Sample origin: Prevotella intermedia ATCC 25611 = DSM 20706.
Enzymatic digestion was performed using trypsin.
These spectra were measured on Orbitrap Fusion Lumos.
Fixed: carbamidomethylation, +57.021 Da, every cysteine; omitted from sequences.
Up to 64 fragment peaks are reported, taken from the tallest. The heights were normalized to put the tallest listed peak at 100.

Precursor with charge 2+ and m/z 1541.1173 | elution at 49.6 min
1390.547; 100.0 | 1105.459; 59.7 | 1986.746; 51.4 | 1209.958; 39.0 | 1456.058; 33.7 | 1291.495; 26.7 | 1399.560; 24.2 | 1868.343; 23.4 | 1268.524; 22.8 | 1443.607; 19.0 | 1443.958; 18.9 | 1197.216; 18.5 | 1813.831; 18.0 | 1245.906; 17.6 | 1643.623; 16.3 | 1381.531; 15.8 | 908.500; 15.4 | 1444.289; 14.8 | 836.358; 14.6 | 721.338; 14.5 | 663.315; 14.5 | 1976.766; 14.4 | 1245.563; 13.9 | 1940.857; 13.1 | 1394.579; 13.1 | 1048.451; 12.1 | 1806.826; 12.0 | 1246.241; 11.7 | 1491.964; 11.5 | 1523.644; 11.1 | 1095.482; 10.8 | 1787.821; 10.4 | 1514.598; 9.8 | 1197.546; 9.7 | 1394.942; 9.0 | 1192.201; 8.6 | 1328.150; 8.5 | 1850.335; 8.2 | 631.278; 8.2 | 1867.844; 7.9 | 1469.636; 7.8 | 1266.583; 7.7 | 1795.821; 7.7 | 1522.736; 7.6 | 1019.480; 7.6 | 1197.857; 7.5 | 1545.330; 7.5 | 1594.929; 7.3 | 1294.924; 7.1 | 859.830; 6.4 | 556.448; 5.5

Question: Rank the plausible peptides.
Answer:
#1 VAMPTYPGDYPMDEDMYGPDDYYGYR: 0.99

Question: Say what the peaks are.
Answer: 663.315 = b6, 721.338 = y5, 836.358 = y6, 1048.451 = y8, 1095.482 = b10, 1105.459 = y9, 1209.958 = y20²⁺, 1268.524 = y10, 1291.495 = y21²⁺, 1381.531 = y11-H2O, 1390.547 = y23²⁺, 1399.560 = y11, 1456.058 = y24²⁺, 1514.598 = y12, 1643.623 = y13, 1976.766 = b17, 1986.746 = y16

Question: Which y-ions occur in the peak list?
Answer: y5, y6, y8, y9, y10, y11, y12, y13, y16, y20, y21, y23 and y24.